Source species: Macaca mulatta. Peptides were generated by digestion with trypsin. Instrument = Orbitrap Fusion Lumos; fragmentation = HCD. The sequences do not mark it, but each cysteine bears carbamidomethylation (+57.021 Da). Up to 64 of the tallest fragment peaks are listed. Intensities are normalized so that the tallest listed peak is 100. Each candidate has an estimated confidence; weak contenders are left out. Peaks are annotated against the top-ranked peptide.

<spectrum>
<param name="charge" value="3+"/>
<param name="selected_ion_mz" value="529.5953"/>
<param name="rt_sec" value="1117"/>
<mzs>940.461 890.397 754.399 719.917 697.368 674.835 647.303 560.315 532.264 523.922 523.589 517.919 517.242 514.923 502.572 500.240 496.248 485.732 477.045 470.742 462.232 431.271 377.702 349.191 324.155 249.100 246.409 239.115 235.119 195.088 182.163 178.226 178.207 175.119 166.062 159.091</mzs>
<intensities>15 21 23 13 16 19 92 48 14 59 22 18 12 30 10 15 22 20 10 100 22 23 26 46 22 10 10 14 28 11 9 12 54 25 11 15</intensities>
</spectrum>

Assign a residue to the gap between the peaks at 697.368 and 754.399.
Peak-to-peak difference 57.031; matches glycine (G), residue mass 57.021.

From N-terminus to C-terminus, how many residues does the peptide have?
It has 12 residues.

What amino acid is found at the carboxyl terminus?
R (arginine).

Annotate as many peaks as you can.
- 175.119: y1
- 431.271: y3
- 560.315: y4
- 697.368: y5
- 349.191: y5(2+)
- 754.399: y6
- 377.702: y6(2+)
- 940.461: y7
- 470.742: y7(2+)
- 674.835: y10(2+)
- 239.115: b2
- 647.303: b5
- 324.155: b5(2+)
- 890.397: b7
- 462.232: y7-NH3(2+)
- 523.589: precursor-H2O(3+)
- 523.922: precursor-NH3(3+)
- 195.088: int(GH)
- 159.091: Imm-W

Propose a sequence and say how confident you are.
THRHDWGHEKQR - 0.99

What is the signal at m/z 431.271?
The signal at m/z 431.271 corresponds to y3, namely the last 3 residues (KQR), charge 1+.

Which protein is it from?
Cystatin kininogen-type domain-containing protein (KNG1, G7MK69), residues 426 to 437.

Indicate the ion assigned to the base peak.
m/z 470.742 represents y7(2+), namely the last 7 residues (WGHEKQR), charge 2+.